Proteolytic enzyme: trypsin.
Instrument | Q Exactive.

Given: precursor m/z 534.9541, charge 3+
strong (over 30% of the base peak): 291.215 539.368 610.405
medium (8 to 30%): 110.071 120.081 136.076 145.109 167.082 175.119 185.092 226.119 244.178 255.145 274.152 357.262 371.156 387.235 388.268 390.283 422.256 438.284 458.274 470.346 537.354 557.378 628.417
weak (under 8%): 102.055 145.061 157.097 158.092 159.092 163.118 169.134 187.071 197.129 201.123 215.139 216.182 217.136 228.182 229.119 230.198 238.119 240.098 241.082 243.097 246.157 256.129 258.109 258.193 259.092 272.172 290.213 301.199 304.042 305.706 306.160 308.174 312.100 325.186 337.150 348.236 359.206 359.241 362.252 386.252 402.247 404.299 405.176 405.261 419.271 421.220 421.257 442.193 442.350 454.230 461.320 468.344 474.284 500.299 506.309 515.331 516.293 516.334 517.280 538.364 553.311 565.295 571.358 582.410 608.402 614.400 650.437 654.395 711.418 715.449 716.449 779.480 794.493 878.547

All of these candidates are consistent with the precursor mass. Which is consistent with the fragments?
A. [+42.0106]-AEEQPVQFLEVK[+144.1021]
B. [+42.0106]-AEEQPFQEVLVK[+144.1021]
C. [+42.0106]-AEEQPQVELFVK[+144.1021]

C, sequence [+42.0106]-AEEQPQVELFVK[+144.1021]. The matched b and y ions number 4 for A, 3 for B and 7 for C.

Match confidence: 0.98
Ion assignments: 291.215 is y1; 390.283 is y2; 537.354 is y3; 650.437 is y4; 779.480 is y5; 878.547 is y6; 243.097 is b2; 325.186 is internal-PQV; 454.230 is internal-PQVE; 102.055 is E immonium; 120.081 is F immonium; 145.109 is intact tag